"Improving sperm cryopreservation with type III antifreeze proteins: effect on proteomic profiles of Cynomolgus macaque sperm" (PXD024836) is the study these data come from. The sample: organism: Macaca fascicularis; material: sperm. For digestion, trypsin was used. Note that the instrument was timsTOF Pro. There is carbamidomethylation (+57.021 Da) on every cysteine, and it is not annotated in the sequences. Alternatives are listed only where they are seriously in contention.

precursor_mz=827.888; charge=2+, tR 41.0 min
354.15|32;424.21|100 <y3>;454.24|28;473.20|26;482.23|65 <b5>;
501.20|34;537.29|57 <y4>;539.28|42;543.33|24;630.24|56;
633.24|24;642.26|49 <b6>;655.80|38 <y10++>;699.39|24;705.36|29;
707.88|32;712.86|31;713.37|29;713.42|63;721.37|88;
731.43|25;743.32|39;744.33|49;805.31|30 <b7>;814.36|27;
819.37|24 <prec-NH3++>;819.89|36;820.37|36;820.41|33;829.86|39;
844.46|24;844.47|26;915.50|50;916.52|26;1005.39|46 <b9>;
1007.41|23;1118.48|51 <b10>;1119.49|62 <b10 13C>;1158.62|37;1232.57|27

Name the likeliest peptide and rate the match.
TGSVHCYEAILYNK
ID confidence: very strong, 99%

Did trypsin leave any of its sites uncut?
There are none.

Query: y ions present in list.
y3, y4 and y10.

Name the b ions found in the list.
b5, b6, b7, b9 and b10.

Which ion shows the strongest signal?
The signal at m/z 424.21 corresponds to y3, namely the last 3 residues (YNK), charge 1+.